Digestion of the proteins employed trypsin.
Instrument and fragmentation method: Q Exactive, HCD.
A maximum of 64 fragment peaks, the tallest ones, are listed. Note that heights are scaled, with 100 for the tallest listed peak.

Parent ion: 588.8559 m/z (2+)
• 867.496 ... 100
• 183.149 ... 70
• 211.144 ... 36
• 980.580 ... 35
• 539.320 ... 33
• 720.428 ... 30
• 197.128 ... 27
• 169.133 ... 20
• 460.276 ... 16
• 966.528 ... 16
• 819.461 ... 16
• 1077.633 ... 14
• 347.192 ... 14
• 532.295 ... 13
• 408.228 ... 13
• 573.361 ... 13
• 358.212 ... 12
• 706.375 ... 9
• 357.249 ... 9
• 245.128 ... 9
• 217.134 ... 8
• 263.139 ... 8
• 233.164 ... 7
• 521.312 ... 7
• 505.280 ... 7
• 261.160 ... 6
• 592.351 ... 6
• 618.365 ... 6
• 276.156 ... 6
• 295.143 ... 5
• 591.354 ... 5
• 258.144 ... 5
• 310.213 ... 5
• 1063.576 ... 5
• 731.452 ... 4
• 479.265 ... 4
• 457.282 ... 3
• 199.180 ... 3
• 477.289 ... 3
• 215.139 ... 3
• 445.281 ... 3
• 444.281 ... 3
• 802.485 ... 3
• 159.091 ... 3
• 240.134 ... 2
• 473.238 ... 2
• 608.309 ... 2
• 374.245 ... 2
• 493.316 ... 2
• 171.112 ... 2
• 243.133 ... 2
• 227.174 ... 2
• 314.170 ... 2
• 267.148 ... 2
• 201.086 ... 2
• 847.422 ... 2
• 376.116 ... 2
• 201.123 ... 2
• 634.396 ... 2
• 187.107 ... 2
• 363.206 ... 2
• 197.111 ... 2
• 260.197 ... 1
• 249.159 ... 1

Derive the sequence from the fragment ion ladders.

The precursor, m/z 588.8559 with charge state 2+, has neutral mass 1175.697 Da.

y series read C-terminus first; origin at water plus a proton (19.018):
y2 276.156: +257.138 = perhaps E + K, or R + T (order unknown)
y3 347.192: +71.036 = A
y4 460.276: +113.084 = L/I
y5 573.361: +113.085 = L/I
y6 720.428: +147.067 = F
y7 867.496: +147.068 = F
y8 980.580: +113.084 = L/I
y9 1077.633: +97.053 = P
Mass difference, last y ion to MH+: 99.07 = V

b ladder, read from the N-terminal end, beginning with a proton (1.007):
b2 197.128: +196.121 = perhaps P + V (order unknown)
b3 310.213: +113.085 = L/I
b4 457.282: +147.069 = F

These steps get as far as VPLFFLLA(257.138 Da), leaving the gaps open. Mass does not tell L from I, so L stands for either.

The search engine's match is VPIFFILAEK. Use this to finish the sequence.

257.138 = EK (calculated 257.138)
Peptide mass: 1175.695 Da (calculated).

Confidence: almost certain
Assigned peaks: 276.156 y2; 347.192 y3; 460.276 y4; 573.361 y5; 720.428 y6; 867.496 y7; 980.580 y8; 1077.633 y9; 539.320 y9++; 197.128 b2; 310.213 b3; 457.282 b4; 258.144 y2-H2O; 169.133 a2; 183.149 internal PI-CO; 199.180 internal IL-CO; 201.086 internal AE; 211.144 internal PI; 227.174 internal IL; 233.164 internal IF-CO; 261.160 internal IF; 267.148 internal FF-CO; 295.143 internal FF; 314.170 internal LAE; 358.212 internal PIF; 374.245 internal FIL; 408.228 internal IFF; 445.281 internal FILA; 505.280 internal PIFF; 521.312 internal IFFI; 618.365 internal PIFFI; 731.452 internal PIFFIL